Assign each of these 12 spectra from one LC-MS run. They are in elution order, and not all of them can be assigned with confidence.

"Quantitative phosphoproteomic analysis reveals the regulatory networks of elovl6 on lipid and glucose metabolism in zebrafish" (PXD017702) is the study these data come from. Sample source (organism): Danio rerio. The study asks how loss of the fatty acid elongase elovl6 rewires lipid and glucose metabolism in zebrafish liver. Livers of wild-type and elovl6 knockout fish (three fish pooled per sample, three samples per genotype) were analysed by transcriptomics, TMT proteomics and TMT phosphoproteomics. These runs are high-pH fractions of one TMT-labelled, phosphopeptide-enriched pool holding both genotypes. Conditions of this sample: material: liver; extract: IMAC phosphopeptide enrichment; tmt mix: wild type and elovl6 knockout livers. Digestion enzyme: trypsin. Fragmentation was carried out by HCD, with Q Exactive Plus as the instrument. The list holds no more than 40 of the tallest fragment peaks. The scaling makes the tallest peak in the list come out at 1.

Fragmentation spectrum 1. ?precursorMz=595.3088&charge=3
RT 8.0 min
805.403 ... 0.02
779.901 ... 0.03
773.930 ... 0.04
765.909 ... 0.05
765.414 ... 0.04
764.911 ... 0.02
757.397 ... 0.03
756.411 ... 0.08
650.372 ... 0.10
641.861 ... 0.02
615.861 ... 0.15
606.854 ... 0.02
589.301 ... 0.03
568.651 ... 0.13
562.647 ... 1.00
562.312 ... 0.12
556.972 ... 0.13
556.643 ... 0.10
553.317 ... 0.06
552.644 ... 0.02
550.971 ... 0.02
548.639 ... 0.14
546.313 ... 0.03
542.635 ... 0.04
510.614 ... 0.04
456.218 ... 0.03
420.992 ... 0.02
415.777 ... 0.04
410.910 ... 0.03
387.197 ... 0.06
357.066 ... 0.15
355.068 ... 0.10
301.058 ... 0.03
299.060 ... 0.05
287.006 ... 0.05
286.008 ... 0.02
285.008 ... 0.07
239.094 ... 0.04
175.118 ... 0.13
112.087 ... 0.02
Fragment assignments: no assignments
Putative IDs: unassigned

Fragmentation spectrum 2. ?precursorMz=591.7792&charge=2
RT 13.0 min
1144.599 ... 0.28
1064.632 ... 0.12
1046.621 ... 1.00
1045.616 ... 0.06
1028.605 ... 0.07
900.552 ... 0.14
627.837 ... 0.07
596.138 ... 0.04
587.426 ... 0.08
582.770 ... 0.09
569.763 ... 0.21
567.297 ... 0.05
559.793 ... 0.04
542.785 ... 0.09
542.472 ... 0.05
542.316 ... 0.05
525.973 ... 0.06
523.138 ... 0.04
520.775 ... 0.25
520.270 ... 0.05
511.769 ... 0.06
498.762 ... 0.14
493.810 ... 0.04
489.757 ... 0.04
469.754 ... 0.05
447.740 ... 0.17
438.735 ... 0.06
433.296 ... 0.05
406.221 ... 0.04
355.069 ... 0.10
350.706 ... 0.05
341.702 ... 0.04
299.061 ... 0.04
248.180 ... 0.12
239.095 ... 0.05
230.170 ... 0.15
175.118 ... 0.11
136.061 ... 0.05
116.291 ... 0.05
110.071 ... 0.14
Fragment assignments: no assignments
Putative IDs: no reliable match

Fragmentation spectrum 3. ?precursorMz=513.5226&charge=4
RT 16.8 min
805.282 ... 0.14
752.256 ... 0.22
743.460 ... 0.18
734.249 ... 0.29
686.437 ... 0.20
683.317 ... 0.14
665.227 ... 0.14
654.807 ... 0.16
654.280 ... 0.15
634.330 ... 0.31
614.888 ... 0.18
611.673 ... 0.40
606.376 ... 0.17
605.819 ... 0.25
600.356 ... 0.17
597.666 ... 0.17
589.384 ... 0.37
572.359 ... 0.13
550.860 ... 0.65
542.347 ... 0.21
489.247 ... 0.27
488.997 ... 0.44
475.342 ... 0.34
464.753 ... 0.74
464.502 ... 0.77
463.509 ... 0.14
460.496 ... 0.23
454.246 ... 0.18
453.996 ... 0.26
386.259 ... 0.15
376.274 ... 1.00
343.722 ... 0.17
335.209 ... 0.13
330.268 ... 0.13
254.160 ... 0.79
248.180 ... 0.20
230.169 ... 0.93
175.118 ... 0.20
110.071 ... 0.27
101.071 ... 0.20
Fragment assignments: no assignments
Putative IDs: not identified

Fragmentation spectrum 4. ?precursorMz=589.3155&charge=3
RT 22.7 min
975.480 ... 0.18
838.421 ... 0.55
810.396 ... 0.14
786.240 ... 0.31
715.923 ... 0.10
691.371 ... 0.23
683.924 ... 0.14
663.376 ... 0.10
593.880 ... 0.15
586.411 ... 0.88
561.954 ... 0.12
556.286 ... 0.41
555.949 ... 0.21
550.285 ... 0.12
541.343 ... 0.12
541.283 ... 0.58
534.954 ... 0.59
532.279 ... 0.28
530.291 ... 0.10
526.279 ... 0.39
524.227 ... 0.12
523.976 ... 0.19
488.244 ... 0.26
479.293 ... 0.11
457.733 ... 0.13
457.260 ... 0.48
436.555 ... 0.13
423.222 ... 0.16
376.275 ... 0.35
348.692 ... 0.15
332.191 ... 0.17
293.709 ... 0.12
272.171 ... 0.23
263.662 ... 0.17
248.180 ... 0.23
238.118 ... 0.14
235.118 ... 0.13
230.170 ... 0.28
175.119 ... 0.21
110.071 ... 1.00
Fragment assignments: no assignments
Putative IDs: no confident match

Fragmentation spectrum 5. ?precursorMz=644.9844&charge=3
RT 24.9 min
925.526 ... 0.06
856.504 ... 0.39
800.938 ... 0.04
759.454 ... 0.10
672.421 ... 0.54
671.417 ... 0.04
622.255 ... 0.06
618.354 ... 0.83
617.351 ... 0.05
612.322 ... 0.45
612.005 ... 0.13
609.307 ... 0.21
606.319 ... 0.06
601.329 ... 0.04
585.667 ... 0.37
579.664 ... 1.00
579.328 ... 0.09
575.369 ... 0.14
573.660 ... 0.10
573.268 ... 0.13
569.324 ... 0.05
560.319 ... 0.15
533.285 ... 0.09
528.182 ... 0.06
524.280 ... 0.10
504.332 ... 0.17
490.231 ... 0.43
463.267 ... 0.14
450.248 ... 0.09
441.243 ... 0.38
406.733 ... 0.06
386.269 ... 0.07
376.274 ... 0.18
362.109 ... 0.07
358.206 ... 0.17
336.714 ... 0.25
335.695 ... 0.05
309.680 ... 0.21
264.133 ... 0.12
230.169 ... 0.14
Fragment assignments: 376.274 -> y1+ +K(+229.16), 504.332 -> y2+ +Q, 575.369 -> y3+ +A, 672.421 -> y4+ +P, 336.714 -> y4++, 759.454 -> y5+ +S, 856.504 -> y6+ +P, 609.307 -> y9++ +PPS(+79.97), 386.269 -> b1+ +(+229.16)-R, 925.526 -> y7-H3PO4+, 463.267 -> y7-H3PO4++, 560.319 -> y9-H3PO4++, 618.354 -> b3-H3PO4+, 309.680 -> b3-H3PO4++, 358.206 -> b4-H3PO4++, 406.733 -> b5-H3PO4++, 490.231 -> b6-H3PO4++, 622.255 -> b8-H2O++, 612.322 -> parent-H3PO4+++, 362.109 -> internal S(+79.97)PP, 230.169 -> tag ion
Putative IDs:
  (+229.16)-RYS(+79.97)PPS(+79.97)PSPAQK(+229.16) (almost certain)
Mods: a TMT 6/10/11-plex tag on the N-terminus, phosphorylation on S3, phosphorylation on S6 and a TMT 6/10/11-plex tag on K12
Precursor error: +0.0 ppm
Intensity explained: 62%
Organism: Danio rerio

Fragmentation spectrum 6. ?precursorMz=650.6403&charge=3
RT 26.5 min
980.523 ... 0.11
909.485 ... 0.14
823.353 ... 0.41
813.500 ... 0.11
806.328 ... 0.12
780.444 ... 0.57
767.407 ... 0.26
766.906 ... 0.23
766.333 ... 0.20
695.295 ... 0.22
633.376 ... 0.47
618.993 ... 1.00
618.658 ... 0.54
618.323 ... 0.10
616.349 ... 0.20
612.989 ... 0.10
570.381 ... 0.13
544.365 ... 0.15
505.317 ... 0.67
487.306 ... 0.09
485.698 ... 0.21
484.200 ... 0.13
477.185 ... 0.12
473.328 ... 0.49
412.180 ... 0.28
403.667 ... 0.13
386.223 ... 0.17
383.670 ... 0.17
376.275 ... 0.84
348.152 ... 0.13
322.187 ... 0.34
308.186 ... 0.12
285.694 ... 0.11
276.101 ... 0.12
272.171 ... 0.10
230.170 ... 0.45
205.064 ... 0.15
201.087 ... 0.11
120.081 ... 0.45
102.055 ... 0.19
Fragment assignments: 376.275 -> y1+ +K(+229.16), 505.317 -> y2+ +E, 633.376 -> y3+ +Q, 780.444 -> y4+ +F, 909.485 -> y5+ +E, 980.523 -> y6+ +A, 484.200 -> b2+ +(+229.16)-SS(+79.97), 695.295 -> b4+ +PN, 766.333 -> b5+ +A, 823.353 -> b6+ +G, 487.306 -> y2-H2O+, 616.349 -> y3-NH3+, 308.186 -> y3-H2O++, 386.223 -> b2-H3PO4+, 806.328 -> b6-NH3+, 201.087 -> internal AE, 205.064 -> internal GM(+15.99), 276.101 -> internal AGM(+15.99), 102.055 -> Imm-E, 120.081 -> Imm-F, 230.170 -> tag ion
Putative IDs:
  (+229.16)-SS(+79.97)PNAGM(+15.99)AEFQEK(+229.16) (more likely than not)
  (+229.16)-S(+79.97)SPNAGM(+15.99)AEFQEK(+229.16) (less likely)
Too few site-determining ions to place the modification firmly.
Organism: Danio rerio

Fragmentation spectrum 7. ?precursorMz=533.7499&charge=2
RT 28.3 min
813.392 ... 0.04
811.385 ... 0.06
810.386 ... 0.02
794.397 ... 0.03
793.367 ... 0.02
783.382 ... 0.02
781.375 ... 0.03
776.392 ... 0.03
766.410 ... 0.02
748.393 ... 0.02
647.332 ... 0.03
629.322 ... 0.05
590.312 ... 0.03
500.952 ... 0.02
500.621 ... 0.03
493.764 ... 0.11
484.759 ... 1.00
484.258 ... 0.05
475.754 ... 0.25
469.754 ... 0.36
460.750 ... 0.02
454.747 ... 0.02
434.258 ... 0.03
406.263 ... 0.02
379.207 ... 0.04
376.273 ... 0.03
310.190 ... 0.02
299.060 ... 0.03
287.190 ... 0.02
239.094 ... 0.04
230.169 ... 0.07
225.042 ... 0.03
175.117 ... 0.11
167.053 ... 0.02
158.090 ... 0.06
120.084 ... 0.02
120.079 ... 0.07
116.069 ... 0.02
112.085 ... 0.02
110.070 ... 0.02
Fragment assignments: 175.117 -> y1+ +R, 379.207 -> y3+ +GF, 287.190 -> b1+ +(+229.16)-G, 434.258 -> b2+ +F, 158.090 -> y1-NH3+, 590.312 -> b4-H3PO4+, 647.332 -> b5-H3PO4+, 794.397 -> b6-H3PO4+, 406.263 -> a2+, 484.759 -> parent-H3PO4++, 112.085 -> Imm-R-NH3, 120.079 -> Imm-F, 230.169 -> tag ion
Putative IDs:
  (+229.16)-GFSS(+79.97)GFR (less likely)
  (+229.16)-GFS(+79.97)SGFR (less likely)
Too few site-determining ions to place the modification firmly.

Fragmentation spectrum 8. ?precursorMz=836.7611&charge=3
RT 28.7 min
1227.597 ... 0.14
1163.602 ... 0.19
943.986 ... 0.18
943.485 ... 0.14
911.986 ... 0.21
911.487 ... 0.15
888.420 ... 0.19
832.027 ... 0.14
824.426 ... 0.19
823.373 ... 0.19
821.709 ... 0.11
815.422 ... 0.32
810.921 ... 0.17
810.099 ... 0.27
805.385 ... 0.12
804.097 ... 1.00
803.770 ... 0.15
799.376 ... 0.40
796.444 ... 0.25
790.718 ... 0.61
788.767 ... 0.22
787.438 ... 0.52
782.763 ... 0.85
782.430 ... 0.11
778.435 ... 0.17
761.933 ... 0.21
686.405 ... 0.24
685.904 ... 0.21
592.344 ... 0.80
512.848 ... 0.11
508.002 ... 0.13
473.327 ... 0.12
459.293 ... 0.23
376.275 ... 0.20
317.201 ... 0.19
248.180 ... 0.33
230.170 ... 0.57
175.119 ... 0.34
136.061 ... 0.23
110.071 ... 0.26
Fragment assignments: 175.119 -> y1+ +R, 888.420 -> y8+, 1227.597 -> y11+ +PLE, 317.201 -> b1+ +(+229.16)-S, 810.921 -> b10++, 824.426 -> y8-CH4SO+, 1163.602 -> y11-CH4SO+, 592.344 -> b7-H3PO4++, 761.933 -> b10-H3PO4++, 804.097 -> parent-H3PO4+++, 815.422 -> parent-CH4SO+++, 230.170 -> tag ion
Putative IDs:
  (+229.16)-SPQSQK(+229.16)S(+79.97)PLEPISPGM(+15.99)DR (about even)

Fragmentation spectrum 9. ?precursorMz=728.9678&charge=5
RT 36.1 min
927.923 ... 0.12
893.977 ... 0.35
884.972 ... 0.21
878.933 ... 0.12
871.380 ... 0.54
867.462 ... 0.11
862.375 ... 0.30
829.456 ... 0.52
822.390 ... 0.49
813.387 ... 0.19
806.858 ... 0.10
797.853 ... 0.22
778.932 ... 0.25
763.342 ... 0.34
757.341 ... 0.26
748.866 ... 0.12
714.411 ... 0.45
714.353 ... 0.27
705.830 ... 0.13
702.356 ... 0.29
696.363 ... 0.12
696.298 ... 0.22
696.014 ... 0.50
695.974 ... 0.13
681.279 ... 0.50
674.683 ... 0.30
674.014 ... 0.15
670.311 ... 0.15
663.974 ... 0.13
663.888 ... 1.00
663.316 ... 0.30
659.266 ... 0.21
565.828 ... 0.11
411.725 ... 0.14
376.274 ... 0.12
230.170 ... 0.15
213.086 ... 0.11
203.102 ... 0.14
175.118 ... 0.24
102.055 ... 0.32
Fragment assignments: 175.118 -> y1+ +R, 702.356 -> y6+, 565.828 -> y8++ +K(+229.16)A, 663.888 -> y10++ +PV, 714.411 -> y11++ +T, 778.932 -> y12++ +E, 829.456 -> y13++ +T, 893.977 -> y14++ +E, 670.311 -> b9++, 705.830 -> b10++ +A, 763.342 -> b11++ +D, 806.858 -> b12++ +S, 871.380 -> b13++ +E, 927.923 -> b14++ +I, 884.972 -> y14-H2O++, 714.353 -> b11-H3PO4++, 797.853 -> b12-H2O++, 822.390 -> b13-H3PO4++, 862.375 -> b13-H2O++, 878.933 -> b14-H3PO4++, 102.055 -> Imm-E, 230.170 -> tag ion
Putative IDs:
  (+229.16)-QSQRLS(+79.97)SENADSEIETETPVK(+229.16)APAPFDR (less likely)
  (+229.16)-QSQRLSS(+79.97)ENADSEIETETPVK(+229.16)APAPFDR (less likely)
  (+229.16)-QS(+79.97)QRLSSENADSEIETETPVK(+229.16)APAPFDR (less likely)
Too few site-determining ions to place the modification firmly.
Organism: Danio rerio

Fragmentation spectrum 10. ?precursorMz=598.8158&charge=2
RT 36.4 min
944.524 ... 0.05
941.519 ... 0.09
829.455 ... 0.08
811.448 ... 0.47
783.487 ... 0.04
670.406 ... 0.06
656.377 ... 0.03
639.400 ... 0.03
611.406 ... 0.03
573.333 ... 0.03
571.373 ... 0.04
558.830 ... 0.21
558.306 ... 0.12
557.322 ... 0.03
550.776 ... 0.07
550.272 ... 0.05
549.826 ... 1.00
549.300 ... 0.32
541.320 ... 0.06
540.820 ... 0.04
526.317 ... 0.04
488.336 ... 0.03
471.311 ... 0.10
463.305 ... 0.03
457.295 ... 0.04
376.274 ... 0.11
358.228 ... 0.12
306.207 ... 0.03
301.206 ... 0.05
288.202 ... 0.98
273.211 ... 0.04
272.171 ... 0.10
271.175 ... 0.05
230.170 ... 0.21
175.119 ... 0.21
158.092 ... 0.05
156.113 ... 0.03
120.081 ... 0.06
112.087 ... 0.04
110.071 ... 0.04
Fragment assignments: 175.119 -> y1+ +R, 288.202 -> y2+ +L, 573.333 -> y5+ +LGD, 301.206 -> b1+ +(+229.16)-A, 358.228 -> b2+ +G, 457.295 -> b3+ +V, 158.092 -> y1-NH3+, 271.175 -> y2-NH3+, 526.317 -> b4-H3PO4+, 639.400 -> b5-H3PO4+, 811.448 -> b7-H3PO4+, 273.211 -> a1+, 549.826 -> parent-H3PO4++, 112.087 -> Imm-R-NH3, 230.170 -> tag ion
Putative IDs:
  (+229.16)-AGVS(+79.97)LGDLR (highly likely)
Mods: a TMT 6/10/11-plex tag on the N-terminus and phosphorylation on S4
Precursor error: +0.5 ppm
Intensity explained: 64%
Organism: Danio rerio

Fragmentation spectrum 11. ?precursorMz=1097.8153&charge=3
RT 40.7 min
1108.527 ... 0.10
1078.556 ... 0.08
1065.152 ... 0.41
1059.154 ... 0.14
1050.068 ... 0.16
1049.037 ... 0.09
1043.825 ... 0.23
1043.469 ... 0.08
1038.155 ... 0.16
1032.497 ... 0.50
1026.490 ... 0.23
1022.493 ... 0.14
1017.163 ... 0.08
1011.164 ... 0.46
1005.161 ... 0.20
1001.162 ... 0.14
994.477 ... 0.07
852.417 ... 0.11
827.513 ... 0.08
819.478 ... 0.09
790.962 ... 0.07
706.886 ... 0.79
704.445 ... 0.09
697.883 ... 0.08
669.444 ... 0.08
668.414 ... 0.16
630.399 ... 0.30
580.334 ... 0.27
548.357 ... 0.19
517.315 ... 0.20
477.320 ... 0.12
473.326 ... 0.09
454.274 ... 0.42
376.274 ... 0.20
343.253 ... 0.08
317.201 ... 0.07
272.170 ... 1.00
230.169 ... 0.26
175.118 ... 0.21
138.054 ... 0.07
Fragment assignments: 175.118 -> y1+ +R, 272.170 -> y2+ +P, 317.201 -> b1+ +(+229.16)-S, 517.315 -> b3+ +TV, 630.399 -> b4+ +L, 580.334 -> b8++, 1043.469 -> b16++, 454.274 -> y4-H3PO4+, 852.417 -> y8-H3PO4+, 1108.527 -> y10-H3PO4+, 706.886 -> b11-H3PO4++, 994.477 -> b16-H3PO4++, 1065.152 -> parent-H3PO4+++, 230.169 -> tag ion
Putative IDs:
  (+229.16)-STVLPFERPSS(+79.97)PSEM(+15.99)DQQPEGDIS(+79.97)PR (more likely than not)
  (+229.16)-STVLPFERPS(+79.97)SPSEM(+15.99)DQQPEGDIS(+79.97)PR (less likely)
Too few site-determining ions to place the modification firmly.
Organism: Danio rerio

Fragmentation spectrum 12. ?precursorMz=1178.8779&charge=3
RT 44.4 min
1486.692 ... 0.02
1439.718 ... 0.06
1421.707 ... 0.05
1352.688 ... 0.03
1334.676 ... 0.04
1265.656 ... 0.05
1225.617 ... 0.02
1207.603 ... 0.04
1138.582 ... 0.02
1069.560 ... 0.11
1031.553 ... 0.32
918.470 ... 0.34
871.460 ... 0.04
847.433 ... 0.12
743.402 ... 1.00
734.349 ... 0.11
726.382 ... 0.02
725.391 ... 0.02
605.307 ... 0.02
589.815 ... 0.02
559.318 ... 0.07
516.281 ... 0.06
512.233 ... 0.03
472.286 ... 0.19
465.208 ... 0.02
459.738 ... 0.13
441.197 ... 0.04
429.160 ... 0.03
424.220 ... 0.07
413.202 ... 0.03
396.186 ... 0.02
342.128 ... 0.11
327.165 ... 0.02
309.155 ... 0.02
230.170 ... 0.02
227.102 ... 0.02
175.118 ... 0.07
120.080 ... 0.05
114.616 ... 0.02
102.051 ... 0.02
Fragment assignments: 175.118 -> y1+ +R, 472.286 -> y4+ +PTV, 559.318 -> y5+ +S, 743.402 -> y7+ +PS, 871.460 -> y8+ +Q, 1069.560 -> y10+ +PT, 605.307 -> b4+, 734.349 -> b5+ +E, 847.433 -> b6+ +L, 918.470 -> b7+ +A, 1031.553 -> b8+ +I, 1265.656 -> b10+ +FS, 1352.688 -> b11+ +S, 1439.718 -> b12+ +S, 725.391 -> y7-H2O+, 726.382 -> y7-NH3+, 1138.582 -> y11-H3PO4+, 1225.617 -> y12-H3PO4+, 1486.692 -> y14-H3PO4+, 1334.676 -> b11-H2O+, 1421.707 -> b12-H2O+, 227.102 -> internal PE, 309.155 -> internal PTQ-H2O, 327.165 -> internal PTQ, 342.128 -> internal PED, 424.220 -> internal PTQP, 429.160 -> internal SPED, 441.197 -> internal PEDV, 512.233 -> internal PEDVA, 120.080 -> Imm-F, 230.170 -> tag ion
Putative IDs:
  (+229.16)-SNSSELAIFSSSPEDVATC(+57.02)SS(+79.97)PTQPSSPTVR (highly likely)
  (+229.16)-SNSSELAIFSSSPEDVATC(+57.02)S(+79.97)SPTQPSSPTVR (less likely)
Too few site-determining ions to place the modification firmly.
Mods: a TMT 6/10/11-plex tag on the N-terminus, carbamidomethylation on C19 and phosphorylation on S21
Precursor error: +1.3 ppm
Intensity explained: 90%
Organism: Danio rerio